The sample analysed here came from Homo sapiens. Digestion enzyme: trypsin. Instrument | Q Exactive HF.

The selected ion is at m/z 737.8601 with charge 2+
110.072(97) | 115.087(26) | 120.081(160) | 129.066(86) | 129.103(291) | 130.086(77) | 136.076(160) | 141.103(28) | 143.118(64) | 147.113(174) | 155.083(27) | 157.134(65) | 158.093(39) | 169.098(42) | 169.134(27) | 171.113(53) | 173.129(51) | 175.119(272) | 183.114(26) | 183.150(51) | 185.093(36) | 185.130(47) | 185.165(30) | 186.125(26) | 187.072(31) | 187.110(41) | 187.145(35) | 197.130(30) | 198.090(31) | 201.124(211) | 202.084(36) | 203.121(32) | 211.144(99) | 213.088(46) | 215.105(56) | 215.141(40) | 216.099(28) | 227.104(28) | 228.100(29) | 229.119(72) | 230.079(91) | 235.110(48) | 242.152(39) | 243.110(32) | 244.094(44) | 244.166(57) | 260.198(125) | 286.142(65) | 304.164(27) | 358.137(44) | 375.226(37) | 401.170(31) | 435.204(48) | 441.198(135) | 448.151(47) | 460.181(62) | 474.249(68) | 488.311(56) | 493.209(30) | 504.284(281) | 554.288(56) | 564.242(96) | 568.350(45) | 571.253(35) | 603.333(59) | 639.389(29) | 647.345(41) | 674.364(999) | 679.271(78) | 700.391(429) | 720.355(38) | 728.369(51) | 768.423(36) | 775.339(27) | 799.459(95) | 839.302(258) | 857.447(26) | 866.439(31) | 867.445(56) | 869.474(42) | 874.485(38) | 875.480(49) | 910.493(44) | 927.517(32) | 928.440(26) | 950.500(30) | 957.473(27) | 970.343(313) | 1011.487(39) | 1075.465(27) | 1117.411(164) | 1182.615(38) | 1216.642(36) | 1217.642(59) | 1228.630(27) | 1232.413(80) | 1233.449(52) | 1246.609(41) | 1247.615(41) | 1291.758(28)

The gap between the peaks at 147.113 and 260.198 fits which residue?
The distance between the peaks is 113.085, which fits the residue mass of leucine or isoleucine (L/I), 113.084.

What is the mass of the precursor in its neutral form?
1473.706 Da, where the mass equals 2 times (m/z − 1.00728).

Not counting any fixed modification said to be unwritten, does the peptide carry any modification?
Yes, modified as follows: oxidation on M5.

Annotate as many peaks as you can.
[(129.103, "y1-H2O+"), (130.086, "y1-NH3+"), (147.113, "y1+"), (201.124, "a2+"), (229.119, "b2+"), (260.198, "y2+"), (286.142, "b3+"), (375.226, "y3+"), (401.170, "b4+"), (488.311, "y4+"), (603.333, "y5+"), (700.391, "y6+"), (775.339, "b7+"), (799.459, "y7+"), (910.493, "y8-NH3+"), (927.517, "y8+"), (1246.609, "y11+"), (1247.615, "y11+ iso1")]

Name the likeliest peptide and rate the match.
VEGDM[Oxidation]QVPDLDIK, 0.99